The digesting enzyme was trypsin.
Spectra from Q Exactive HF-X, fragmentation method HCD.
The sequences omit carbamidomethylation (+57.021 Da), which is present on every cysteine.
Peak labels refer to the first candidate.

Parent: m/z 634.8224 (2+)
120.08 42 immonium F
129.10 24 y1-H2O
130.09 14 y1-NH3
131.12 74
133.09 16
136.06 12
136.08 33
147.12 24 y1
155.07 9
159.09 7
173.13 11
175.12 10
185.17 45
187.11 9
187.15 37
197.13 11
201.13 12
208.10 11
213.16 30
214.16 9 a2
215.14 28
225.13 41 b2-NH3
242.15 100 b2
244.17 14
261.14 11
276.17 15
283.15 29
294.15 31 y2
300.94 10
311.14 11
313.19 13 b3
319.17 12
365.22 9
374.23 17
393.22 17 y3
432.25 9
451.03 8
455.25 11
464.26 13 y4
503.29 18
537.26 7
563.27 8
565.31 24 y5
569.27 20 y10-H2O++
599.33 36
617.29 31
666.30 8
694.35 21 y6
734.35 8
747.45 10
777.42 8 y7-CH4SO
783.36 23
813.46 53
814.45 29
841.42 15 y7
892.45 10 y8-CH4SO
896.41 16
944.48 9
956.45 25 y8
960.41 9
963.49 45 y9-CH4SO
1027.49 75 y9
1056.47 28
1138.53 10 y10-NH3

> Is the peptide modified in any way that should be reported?
Yes, it bears oxidation on M10.

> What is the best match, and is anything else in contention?
LQADFETAVM(ox)K
Certainty: 99%

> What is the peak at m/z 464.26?
The ion observed at m/z 464.26 is y4. It represents the last 4 residues (AVMK), charge 1+.

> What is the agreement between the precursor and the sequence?
The calculated value is m/z 634.8132, and the resulting error is +14.5 ppm.